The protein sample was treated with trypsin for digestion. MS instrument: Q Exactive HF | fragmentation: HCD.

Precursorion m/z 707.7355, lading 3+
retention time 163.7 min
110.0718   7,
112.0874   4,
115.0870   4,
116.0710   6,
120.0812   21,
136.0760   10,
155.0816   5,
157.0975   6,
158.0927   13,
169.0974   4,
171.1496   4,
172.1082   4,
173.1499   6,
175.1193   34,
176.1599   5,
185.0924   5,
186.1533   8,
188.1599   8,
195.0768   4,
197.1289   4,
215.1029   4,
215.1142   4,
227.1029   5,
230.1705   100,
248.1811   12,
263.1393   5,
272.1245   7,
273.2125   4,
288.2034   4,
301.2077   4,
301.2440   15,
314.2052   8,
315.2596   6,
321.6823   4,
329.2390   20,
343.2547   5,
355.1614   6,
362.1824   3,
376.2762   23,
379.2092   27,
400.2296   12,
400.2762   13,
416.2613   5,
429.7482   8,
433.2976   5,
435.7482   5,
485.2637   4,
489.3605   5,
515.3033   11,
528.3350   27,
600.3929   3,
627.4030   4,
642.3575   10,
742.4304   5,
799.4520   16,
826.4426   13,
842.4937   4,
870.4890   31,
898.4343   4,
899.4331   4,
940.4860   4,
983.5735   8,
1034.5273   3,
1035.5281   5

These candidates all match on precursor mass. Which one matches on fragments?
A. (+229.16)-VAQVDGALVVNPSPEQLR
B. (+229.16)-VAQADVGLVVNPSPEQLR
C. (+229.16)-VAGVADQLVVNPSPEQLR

Option A. Ion matches (b and y): 15 for A, 12 for B and 13 for C.

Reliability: 0.99
Interpreted peaks: 175.1193 y1 +R; 288.2034 y2 +L; 416.2613 y3 +Q; 642.3575 y5 +PE; 321.6823 y5^2; 826.4426 y7 +PS; 940.4860 y8 +N; 329.2390 b1 +(+229.16)-V; 400.2762 b2 +A; 528.3350 b3 +Q; 627.4030 b4 +V; 742.4304 b5 +D; 799.4520 b6 +G; 870.4890 b7 +A; 983.5735 b8 +L; 158.0927 y1-17; 301.2440 a1; 842.4937 a7; 272.1245 internal VDG; 355.1614 internal PEQ; 112.0874 immonium R-17; 230.1705 tag ion